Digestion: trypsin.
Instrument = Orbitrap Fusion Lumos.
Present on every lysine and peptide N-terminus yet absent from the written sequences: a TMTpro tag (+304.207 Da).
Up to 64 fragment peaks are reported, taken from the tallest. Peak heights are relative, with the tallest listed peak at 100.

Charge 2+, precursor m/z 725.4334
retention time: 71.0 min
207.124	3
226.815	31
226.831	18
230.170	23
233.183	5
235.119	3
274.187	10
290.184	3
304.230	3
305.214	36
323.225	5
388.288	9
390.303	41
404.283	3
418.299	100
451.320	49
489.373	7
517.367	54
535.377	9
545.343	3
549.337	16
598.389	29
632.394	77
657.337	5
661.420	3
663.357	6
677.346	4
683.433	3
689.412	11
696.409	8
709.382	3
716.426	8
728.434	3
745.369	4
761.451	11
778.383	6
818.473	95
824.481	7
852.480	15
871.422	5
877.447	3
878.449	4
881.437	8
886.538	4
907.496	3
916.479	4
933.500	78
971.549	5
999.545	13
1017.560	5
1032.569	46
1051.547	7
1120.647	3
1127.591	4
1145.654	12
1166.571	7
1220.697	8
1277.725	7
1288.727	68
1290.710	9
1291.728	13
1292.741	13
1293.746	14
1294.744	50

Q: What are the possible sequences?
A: IVN(deam)GYFK
Probability: 99%

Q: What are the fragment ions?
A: whole tag at 305.214, a1 at 390.303, b1 at 418.299, y1 at 451.320, a2 at 489.373, b2 at 517.367, y2 at 598.389, b3 at 632.394, a4 at 661.420, b4 at 689.412, prec-H2O(2+) at 716.426, y3 at 761.451, y4 at 818.473, a5 at 824.481, b5 at 852.480, y5-NH3 at 916.479, y5 at 933.500, a6 at 971.549, b6 at 999.545, y6 at 1032.569

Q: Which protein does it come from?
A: Uncharacterized protein (Bd3355, Q6MI24), residues 471 to 477.